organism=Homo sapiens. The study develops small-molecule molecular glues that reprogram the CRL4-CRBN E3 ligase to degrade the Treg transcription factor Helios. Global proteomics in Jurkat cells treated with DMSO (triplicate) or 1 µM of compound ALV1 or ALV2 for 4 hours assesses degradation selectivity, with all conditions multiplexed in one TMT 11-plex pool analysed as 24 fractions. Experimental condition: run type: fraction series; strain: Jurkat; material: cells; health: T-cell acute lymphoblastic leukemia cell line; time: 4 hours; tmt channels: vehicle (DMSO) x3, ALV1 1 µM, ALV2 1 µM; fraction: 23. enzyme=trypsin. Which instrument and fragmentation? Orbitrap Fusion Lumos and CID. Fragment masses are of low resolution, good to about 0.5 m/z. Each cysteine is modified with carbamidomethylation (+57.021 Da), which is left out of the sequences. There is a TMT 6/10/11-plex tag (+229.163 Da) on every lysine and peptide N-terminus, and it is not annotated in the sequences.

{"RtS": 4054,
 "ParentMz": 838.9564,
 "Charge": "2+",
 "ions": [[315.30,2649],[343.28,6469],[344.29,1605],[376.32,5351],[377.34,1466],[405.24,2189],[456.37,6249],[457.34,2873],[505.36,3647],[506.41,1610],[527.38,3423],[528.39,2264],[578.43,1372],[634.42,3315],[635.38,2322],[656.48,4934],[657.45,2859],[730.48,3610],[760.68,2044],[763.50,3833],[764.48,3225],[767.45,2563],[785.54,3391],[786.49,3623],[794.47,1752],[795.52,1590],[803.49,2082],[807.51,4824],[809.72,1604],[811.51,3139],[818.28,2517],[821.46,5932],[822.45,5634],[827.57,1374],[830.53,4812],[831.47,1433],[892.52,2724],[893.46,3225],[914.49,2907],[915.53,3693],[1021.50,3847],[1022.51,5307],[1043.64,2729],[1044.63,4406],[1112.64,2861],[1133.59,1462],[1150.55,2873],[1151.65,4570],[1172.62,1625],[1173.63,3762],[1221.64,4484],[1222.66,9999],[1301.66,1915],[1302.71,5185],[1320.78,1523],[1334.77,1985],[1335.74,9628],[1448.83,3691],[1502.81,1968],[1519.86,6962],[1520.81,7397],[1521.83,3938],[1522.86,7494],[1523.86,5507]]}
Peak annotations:
376.32 y1
505.36 y2
634.42 y3
763.50 y4
892.52 y5
1021.50 y6
1150.55 y7
1221.64 y8
1334.77 y9
343.28 b1
456.37 b2
527.38 b3
656.48 b4
785.54 b5
914.49 b6
1043.64 b7
1172.62 b8
1301.66 b9
1133.59 y7-NH3
767.45 b5-H2O
315.30 a1
377.34 y1+i
506.41 y2+i
Sequence: LLAEEEEEEK - 99%
PTMs: only the fixed ones
Precursor mass error: +3.6 ppm
Cleavages seen: 9 of 9
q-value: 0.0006
From protein: E3 ubiquitin-protein ligase RNF168 (RNF168, Q8IYW5)
Residues the ladder does not order: none